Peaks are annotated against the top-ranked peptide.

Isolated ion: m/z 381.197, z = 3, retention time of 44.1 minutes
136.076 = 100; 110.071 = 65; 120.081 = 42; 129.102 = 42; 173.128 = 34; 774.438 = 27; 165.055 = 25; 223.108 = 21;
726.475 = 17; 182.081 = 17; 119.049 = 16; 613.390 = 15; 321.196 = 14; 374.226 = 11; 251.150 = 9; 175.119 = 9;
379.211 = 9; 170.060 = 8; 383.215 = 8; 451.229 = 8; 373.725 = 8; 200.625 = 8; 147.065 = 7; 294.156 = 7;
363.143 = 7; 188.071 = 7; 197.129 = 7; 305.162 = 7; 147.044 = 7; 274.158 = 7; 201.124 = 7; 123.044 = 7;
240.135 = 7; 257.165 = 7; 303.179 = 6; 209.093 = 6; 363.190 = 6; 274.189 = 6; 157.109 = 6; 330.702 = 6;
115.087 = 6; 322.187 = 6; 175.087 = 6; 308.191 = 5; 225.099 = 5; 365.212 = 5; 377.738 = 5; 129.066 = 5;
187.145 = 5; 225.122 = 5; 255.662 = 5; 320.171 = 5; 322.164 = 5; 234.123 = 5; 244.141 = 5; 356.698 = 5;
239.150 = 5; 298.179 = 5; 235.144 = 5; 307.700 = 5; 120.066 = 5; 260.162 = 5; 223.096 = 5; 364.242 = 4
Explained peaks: 182.08 = y(1) | 244.14 = b(2) | 200.63 = b(3)++ | 274.16 = b(4)++ | 330.70 = b(5)++ | 774.44 = b(6) | 383.22 = b(3)-NH3 | 322.19 = b(5)-NH3++ | 379.21 = b(6)-NH3++ | 120.08 = immonium F | 136.08 = immonium Y
Putative peptide: RSRFINDAY
Probability correct: 0.99
Modifications: none
Calculated mass: 1140.5676 Da
Explained intensity: 31%
Backbone bonds with an ion: 6 of 8
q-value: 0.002
Protein's organism: Homo sapiens

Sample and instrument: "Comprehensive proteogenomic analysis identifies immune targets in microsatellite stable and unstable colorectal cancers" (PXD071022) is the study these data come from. In terms of species, the sample is from Homo sapiens. Conditions of this sample: material: primary tumor tissue (colon); clinical group: colorectal adenocarcinoma; extract: HLA class I peptides (W6/32 immunoprecipitation). Protease: none. Acquisition was done on Orbitrap Ascend.